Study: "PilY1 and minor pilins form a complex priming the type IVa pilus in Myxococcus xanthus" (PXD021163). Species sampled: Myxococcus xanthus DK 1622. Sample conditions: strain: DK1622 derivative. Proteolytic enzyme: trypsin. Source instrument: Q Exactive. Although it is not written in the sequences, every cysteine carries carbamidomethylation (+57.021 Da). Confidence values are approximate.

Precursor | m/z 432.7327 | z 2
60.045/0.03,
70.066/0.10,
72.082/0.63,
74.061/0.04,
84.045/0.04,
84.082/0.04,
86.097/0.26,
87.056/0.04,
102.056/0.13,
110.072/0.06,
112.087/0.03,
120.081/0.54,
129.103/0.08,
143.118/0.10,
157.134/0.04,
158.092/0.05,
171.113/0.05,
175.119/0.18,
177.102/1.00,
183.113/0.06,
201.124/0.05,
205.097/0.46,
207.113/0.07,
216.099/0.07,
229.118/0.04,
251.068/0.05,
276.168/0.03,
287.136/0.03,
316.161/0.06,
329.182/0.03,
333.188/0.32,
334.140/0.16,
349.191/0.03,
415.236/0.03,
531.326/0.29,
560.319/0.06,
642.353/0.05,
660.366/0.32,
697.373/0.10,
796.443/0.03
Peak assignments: 175.12 (y1 +R), 276.17 (y2 +T), 333.19 (y3 +G), 531.33 (y5 +VV), 660.37 (y6 +E), 205.10 (b2 +GF), 334.14 (b3 +E), 158.09 (y1-NH3), 316.16 (y3-NH3), 642.35 (y6-H2O), 177.10 (a2), 201.12 (EV-CO internal), 229.12 (EV internal), 72.08 (Imm-V), 74.06 (Imm-T), 84.05 (Imm-E-H2O), 102.06 (Imm-E), 112.09 (Imm-R-NH3), 120.08 (Imm-F)
First choice: GFEVVGTR (very strong, 99%)
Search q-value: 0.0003
From protein: Uncharacterized protein (MXAN_3989, Q1D5A4)
Position in protein: 103-110
Taxon: Myxococcus xanthus
Residues the ladder does not order: G1-F2